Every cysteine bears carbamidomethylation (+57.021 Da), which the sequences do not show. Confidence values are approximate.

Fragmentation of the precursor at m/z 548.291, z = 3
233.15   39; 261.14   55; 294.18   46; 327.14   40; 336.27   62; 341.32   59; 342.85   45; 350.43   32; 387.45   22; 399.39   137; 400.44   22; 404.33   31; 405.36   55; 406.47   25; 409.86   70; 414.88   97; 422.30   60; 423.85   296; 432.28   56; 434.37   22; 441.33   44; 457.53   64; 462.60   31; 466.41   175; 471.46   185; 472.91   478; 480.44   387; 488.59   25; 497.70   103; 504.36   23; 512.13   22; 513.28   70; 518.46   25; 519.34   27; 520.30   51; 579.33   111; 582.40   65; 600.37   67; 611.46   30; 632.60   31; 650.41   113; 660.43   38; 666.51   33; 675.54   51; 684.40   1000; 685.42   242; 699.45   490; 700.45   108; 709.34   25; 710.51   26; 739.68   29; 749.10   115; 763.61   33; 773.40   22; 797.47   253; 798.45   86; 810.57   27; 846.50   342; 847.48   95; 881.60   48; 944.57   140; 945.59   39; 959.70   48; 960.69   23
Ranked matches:
#1 NRIESVFLFDQFK, almost certain, 99%
Formula: C77H115N19O21
Calculated monoisotopic mass: 1641.8515 Da
Share of listed intensity explained: 75%
Bonds covered: 8 of 12
Organism: Mesomycoplasma hyopneumoniae
Neutral mass: 1641.851 Da
Order not shown by the fragments: N1-E4, F9-D10
Assignments: 294.18 [y2], 350.43 [b6²⁺], 399.39 [y6²⁺], 404.33 [y3-H2O], 414.88 [b7-H2O²⁺], 422.30 [y3], 423.85 [b7²⁺], 471.46 [b8-H2O²⁺], 472.91 [y7²⁺], 480.44 [b8²⁺], 513.28 [b4], 519.34 [y4-H2O], 520.30 [y4-NH3], 600.37 [b5], 611.46 [b10²⁺], 675.54 [b11²⁺], 684.40 [y5], 685.42 [y5+i], 699.45 [b6], 700.45 [b6+i], 749.10 [b12²⁺], 797.47 [y6], 798.45 [y6+i], 846.50 [b7], 847.48 [b7+i], 944.57 [y7], 945.59 [y7+i], 959.70 [b8], 960.69 [b8+i]

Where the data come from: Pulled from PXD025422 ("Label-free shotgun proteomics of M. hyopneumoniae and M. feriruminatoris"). The study covers Mesomycoplasma hyopneumoniae 232 and Mycoplasma feriruminatoris. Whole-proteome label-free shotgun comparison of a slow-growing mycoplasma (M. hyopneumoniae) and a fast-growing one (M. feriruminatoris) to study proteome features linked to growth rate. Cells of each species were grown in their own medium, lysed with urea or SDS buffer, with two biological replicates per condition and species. Sample details: strain: 232; material: cells; medium: Hayflick medium without glucose with 0.5% sodium pyruvate; time: 48 h growth. The enzyme used for digestion was trypsin. How were the spectra acquired? On LTQ Orbitrap Velos, using CID. The fragment scans are low resolution (about ±0.5 m/z).